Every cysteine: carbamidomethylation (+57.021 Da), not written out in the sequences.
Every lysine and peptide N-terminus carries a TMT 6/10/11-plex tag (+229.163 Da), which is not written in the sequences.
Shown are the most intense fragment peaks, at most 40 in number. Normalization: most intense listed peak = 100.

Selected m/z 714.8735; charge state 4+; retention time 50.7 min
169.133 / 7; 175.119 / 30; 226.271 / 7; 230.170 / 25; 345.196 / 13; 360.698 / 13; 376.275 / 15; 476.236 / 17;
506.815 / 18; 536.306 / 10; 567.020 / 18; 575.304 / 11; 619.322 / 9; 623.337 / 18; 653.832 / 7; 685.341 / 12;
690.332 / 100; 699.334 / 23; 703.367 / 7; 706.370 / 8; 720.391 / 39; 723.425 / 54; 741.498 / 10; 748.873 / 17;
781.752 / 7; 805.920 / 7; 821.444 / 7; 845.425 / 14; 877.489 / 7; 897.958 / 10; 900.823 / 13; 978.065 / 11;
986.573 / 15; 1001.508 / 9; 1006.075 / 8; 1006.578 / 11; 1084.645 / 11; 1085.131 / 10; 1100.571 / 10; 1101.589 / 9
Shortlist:
1) SNELGDVGVHCVLQGLQTPSCK - 99%
Mods: only the fixed ones | Monoisotopic mass: 2855.4675 Da | Error: -0.9 ppm | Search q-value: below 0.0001 | Observed mass: 2855.465 Da
Interpreted peaks:
690.33 → b11-18(2+)
720.39 → y4
230.17 → intact tag
699.33 → b11(2+)
623.34 → y3
748.87 → b12(2+)
376.28 → y1
845.43 → b6
360.70 → y4(2+)
1100.57 → b9
897.96 → b15(2+)
536.31 → y2
619.32 → b10(2+)
1101.59 → y8-18
1001.51 → b8
703.37 → y4-17
821.44 → y5

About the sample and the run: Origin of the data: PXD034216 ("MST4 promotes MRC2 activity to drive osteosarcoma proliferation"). In terms of species, the sample is from Homo sapiens. The study examines how the kinase MST4 drives osteosarcoma cell proliferation. SaOS-2 osteosarcoma cells overexpressing MST4 were compared with empty-vector control cells (three dish replicates each) by TMT-labelled quantitative proteomics, with follow-up PRM validation and siRNA knockdown of candidate proteins. The sample: strain: SaOS-2; material: osteosarcoma cells; tmt mix: MST4 overexpression and empty vector control, three replicates each. The proteins were cleaved with trypsin. MS/MS on Orbitrap Fusion, fragmentation by HCD.